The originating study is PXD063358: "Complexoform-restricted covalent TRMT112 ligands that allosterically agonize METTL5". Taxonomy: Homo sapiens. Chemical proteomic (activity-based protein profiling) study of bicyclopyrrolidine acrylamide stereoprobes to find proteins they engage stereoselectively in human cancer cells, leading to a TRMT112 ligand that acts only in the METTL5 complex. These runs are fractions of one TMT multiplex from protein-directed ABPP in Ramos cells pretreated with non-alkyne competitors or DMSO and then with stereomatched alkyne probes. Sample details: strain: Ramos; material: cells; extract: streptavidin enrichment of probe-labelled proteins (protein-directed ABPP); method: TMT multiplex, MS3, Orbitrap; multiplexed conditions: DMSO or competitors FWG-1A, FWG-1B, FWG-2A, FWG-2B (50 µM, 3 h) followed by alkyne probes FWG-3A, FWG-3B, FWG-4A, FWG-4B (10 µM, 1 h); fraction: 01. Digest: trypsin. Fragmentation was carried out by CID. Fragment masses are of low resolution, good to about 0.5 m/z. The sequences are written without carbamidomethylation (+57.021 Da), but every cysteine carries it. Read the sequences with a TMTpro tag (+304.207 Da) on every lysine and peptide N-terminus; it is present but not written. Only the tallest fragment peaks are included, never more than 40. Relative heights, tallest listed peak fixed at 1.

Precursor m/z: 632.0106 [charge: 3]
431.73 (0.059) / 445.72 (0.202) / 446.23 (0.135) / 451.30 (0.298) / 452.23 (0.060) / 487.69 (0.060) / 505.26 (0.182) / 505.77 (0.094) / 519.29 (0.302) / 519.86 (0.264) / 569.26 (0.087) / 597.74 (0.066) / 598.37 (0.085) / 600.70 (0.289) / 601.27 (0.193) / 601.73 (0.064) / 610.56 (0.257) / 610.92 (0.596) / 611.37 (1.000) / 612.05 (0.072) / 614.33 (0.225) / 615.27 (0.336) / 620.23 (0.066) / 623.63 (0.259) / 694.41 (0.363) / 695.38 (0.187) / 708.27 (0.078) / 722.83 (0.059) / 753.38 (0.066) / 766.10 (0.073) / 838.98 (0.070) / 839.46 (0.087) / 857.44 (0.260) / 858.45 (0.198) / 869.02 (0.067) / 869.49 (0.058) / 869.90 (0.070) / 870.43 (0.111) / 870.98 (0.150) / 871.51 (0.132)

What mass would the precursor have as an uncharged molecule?
1893.010 Da, obtained as 3 × (m/z − 1.00728).

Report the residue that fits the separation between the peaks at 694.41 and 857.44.
Delta = 163.03; match: tyrosine (Y) (residue mass 163.06).

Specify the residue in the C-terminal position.
Lysine, i.e. K.

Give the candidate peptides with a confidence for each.
LTSM[Oxidation]HFYGWK
Certainty: 0.98
Other possibilities: n/a

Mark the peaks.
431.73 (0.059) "unassigned" / 445.72 (0.202) "b(5)++" / 446.23 (0.135) "unassigned" / 451.30 (0.298) "y(1)" / 452.23 (0.060) "y(1) 13C" / 487.69 (0.060) "unassigned" / 505.26 (0.182) "unassigned" / 505.77 (0.094) "unassigned" / 519.29 (0.302) "b(2) or b(6)++" / 519.86 (0.264) "unassigned" / 569.26 (0.087) "unassigned" / 597.74 (0.066) "unassigned" / 598.37 (0.085) "unassigned" / 600.70 (0.289) "b(7)++" / 601.27 (0.193) "unassigned" / 601.73 (0.064) "unassigned" / 610.56 (0.257) "unassigned" / 610.92 (0.596) "unassigned" / 611.37 (1.000) "unassigned" / 612.05 (0.072) "unassigned" / 614.33 (0.225) "unassigned" / 615.27 (0.336) "unassigned" / 620.23 (0.066) "unassigned" / 623.63 (0.259) "unassigned" / 694.41 (0.363) "y(3)" / 695.38 (0.187) "y(3) 13C" / 708.27 (0.078) "unassigned" / 722.83 (0.059) "unassigned" / 753.38 (0.066) "b(4)" / 766.10 (0.073) "unassigned" / 838.98 (0.070) "unassigned" / 839.46 (0.087) "y(4)-H2O" / 857.44 (0.260) "y(4)" / 858.45 (0.198) "unassigned" / 869.02 (0.067) "unassigned" / 869.49 (0.058) "unassigned" / 869.90 (0.070) "unassigned" / 870.43 (0.111) "unassigned" / 870.98 (0.150) "unassigned" / 871.51 (0.132) "unassigned"